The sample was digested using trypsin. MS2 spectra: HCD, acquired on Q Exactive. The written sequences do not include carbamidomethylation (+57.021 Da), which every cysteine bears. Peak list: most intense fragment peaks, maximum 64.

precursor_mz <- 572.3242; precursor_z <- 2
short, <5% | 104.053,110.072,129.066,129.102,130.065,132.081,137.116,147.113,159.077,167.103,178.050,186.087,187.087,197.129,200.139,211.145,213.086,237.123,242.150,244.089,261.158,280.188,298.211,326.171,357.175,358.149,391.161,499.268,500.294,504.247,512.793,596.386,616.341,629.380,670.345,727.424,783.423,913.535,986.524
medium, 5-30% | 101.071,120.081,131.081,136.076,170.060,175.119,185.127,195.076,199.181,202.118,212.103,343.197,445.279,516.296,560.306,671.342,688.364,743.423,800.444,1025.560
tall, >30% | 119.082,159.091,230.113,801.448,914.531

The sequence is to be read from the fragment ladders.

Precursor m/z = 572.3242, charge = 2+, neutral mass = 1142.634 Da.

y ladder as read from the C-terminus, with water plus a proton (19.018) as the base:
y1 185.127: +166.109 = R(+10.01)
y2 298.211: +113.084 = L/I
y3 445.279: +147.068 = F
y4 560.306: +115.027 = D
y5 688.364: +128.058 = Q
y6 801.448: +113.084 = L/I
y7 914.531: +113.083 = L/I
Last y ion to MH+: 229.11 = a gap, perhaps Q + T

b series | from N-terminus | start H+ (1.007):
b2 230.113: +229.106 = a gap, perhaps Q + T
b3 343.197: +113.084 = L/I

Sequence with mass gaps: [229.106 Da]LLQDFLR[+10.0083]. L = Leu or Ile.

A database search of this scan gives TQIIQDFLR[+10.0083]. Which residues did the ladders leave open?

- TQ: calculated 229.106, observed 229.106
Total: 1142.632 Da calculated, 1142.634 Da from the precursor.

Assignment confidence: 0.99
Fragment annotation: {"185.13": "y1", "298.21": "y2", "445.28": "y3", "560.31": "y4", "688.36": "y5", "801.45": "y6", "914.53": "y7", "230.11": "b2", "343.20": "b3", "671.34": "y5-17", "1025.56": "y8-17", "512.79": "y8-18^2", "212.10": "b2-18", "213.09": "b2-17", "326.17": "b3-17", "202.12": "a2", "242.15": "internal QI", "261.16": "internal FL", "357.18": "internal IQD", "391.16": "internal QDF", "504.25": "internal IQDF", "101.07": "Q immonium", "120.08": "F immonium"}